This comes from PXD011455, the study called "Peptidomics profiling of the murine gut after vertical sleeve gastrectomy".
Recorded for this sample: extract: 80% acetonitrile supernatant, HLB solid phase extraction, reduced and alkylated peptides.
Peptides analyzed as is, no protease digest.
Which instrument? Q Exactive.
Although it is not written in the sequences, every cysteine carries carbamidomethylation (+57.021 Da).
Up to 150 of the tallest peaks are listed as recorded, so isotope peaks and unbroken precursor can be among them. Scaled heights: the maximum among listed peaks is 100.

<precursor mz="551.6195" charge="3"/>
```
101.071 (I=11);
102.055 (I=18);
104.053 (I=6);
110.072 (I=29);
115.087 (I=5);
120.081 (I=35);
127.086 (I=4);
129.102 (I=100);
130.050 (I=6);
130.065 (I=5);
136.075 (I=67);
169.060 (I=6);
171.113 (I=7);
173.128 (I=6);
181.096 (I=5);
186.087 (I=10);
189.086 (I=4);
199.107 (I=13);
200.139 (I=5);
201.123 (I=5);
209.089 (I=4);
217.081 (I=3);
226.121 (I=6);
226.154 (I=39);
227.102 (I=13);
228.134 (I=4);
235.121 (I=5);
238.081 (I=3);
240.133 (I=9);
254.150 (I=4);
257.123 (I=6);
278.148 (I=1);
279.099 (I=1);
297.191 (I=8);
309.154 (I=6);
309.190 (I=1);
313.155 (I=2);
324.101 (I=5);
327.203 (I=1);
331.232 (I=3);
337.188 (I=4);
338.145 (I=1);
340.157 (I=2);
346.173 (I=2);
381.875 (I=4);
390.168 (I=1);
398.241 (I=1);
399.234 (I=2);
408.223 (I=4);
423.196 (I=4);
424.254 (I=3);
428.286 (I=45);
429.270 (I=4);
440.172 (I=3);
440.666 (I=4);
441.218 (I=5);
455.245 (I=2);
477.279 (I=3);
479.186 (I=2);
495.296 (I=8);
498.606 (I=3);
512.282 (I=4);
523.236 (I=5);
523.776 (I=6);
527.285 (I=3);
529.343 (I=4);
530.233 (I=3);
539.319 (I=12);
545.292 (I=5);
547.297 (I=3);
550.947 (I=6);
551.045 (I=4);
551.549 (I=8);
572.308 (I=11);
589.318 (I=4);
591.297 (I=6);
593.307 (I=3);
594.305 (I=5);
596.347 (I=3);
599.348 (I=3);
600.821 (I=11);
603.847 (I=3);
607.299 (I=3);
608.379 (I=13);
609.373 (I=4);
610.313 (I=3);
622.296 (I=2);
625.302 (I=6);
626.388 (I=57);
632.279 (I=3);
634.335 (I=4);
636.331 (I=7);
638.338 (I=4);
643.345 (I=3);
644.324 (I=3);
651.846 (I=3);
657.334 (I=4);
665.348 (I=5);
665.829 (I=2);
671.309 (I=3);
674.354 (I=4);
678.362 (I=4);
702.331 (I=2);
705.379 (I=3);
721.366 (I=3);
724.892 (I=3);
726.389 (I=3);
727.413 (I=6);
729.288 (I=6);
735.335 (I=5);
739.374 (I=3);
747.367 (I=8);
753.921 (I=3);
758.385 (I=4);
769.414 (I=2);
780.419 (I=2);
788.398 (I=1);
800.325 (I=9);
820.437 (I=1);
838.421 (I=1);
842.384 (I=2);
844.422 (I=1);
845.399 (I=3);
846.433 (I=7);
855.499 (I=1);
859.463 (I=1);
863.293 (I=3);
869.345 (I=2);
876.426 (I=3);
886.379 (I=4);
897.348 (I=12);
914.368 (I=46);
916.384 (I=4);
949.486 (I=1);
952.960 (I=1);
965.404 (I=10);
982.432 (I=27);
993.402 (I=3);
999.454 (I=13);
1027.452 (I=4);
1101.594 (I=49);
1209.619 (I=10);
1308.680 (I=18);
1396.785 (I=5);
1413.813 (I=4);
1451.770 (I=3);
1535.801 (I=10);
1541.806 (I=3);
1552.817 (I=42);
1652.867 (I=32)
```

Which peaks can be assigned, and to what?
y3 331.232; y4 428.286; y5 529.343; y6 626.388; y11(2+) 634.335; b2 186.087; b5 523.236; b7 800.325; b8 914.368; b9 1027.452; y6-H2O 608.379; b2-NH3 169.060; b8-NH3 897.348; a8 886.379; a9 999.454; internal PKA 297.191; internal TPK-H2O 309.190; internal TPK 327.203; internal EAH 338.145; internal TPKA 398.241; internal PTPK 424.254; immonium Q 101.071; immonium E 102.055; immonium H 110.072; immonium Y 136.075

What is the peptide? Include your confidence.
GQEAHYNNLPTPKAI [very strong]

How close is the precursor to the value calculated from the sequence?
Theoretical m/z 551.6179; mass error +2.9 ppm.

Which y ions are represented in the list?
y3, y4, y5, y6 and y11.